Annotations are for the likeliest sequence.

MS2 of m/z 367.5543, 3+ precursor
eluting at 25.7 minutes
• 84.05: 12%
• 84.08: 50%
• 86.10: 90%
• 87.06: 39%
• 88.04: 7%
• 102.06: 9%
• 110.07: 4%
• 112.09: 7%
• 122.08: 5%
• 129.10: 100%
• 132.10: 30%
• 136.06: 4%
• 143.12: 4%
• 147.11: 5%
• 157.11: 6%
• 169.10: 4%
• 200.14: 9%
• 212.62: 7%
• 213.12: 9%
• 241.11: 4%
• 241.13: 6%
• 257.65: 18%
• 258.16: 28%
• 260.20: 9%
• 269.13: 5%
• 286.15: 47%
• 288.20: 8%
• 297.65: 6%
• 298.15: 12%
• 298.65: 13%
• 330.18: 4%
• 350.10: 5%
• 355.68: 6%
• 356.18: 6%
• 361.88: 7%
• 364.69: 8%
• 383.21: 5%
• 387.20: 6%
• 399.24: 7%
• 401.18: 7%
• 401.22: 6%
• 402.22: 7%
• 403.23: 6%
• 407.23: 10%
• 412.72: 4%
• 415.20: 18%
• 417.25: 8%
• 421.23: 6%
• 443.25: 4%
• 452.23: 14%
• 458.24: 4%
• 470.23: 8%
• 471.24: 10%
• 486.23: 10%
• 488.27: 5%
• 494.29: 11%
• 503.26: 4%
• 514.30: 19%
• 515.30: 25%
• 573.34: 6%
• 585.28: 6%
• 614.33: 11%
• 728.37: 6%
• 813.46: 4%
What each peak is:
  132.10 y(1) +L
  260.20 y(2) +K
  286.15 b(2) +RE
  415.20 b(3) +E
  486.23 b(4) +A
  614.33 b(5) +K
  728.37 b(6) +N
  364.69 b(6)^2
  421.23 b(7)^2 +I
  269.13 b(2)-NH3
  355.68 b(6)-H2O^2
  356.18 b(6)-NH3^2
  412.72 b(7)-NH3^2
  258.16 a(2)
  387.20 a(3)
  458.24 a(4)
  361.88 precursor-NH3^3
  84.05 imm. E-H2O
  84.08 imm. K-NH3
  86.10 imm. L/I
  87.06 imm. N
  102.06 imm. E
  112.09 imm. R-NH3
Peptide matches: {"REEAKNIKL": "99%"}
Precursor error: +5.5 ppm; Share of listed intensity explained: 50%; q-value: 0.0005; Protein match: tRNA methyltransferase 10 homolog C (TRMT10C, Q7L0Y3); Species: Homo sapiens
Probably co-isolated: REPSNPERL (3+, m/z 366.53): y(2) 288.20, b(3) 383.21, y(3) 417.25, b(4) 470.23, y(4) 514.30

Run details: Sample origin: Homo sapiens. Experimental condition: strain: HAP1; material: cultured cells; extract: HLA class I immunopeptides (W6/32 immunoprecipitation). The peptides were not produced by a protease digestion step. The instrument in this experiment was Q Exactive HF; ions were fragmented by HCD.